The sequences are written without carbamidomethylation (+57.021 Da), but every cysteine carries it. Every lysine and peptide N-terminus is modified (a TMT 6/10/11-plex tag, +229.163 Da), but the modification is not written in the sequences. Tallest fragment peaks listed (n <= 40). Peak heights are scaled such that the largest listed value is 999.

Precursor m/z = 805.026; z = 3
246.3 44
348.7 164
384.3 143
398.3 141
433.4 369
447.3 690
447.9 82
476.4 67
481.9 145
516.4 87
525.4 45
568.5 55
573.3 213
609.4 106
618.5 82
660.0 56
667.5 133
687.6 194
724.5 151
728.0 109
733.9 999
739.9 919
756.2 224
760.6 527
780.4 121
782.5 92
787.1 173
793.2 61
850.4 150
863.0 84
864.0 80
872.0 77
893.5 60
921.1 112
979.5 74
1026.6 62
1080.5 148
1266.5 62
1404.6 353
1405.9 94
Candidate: RIS(ph)QVS(ph)SGETEYNPTEAR (prob. 60%) or RIS(ph)QVSS(ph)GETEYNPTEAR (prob. 35%)
Localization is not certain.
Protein: Neurobeachin-like protein 2 (NBEAL2, Q6ZNJ1)
Organism: Homo sapiens
Observed mass: 2412.056 Da
Identified fragments for the leading candidate: 246.3 y2+; 348.7 b4-H3PO4++; 447.3 b5++; 476.4 y4+; 481.9 b6-H3PO4++; 525.4 b7-H3PO4++; 568.5 b3-H3PO4+; 573.3 y5+; 618.5 b9-H3PO4++; 667.5 b9++; 687.6 y6+; 760.6 y13++; 782.5 b11++; 850.4 y7+; 872.0 b13-H3PO4++; 893.5 b5+; 921.1 b13++; 979.5 y8+; 1080.5 y9+; 1266.5 y11+

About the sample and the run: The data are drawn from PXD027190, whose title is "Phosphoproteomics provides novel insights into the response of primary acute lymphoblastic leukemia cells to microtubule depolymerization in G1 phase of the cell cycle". Species of origin: Homo sapiens. RIPA lysis, FASP trypsin/LysC digestion, TMT10-plex labelling, TiO2 and Fe-NTA phosphopeptide enrichment, basic pH RP fractionation into 18 super-fractions, nanoLC C18, Orbitrap Fusion Lumos SPS-MS3. Conditions of this sample: strain: ALL-5 primary acute lymphoblastic leukemia cells; material: cells (G1 phase, elutriated); health: acute lymphoblastic leukemia; medium: Iscove's Modified Dulbecco's Medium with supplements; extract: phosphopeptide enriched (TiO2 and Fe-NTA). The peptides come from proteins digested with trypsin. For these measurements the instrument was Orbitrap Fusion Lumos. MS2 resolution: low (0.5 m/z tolerance).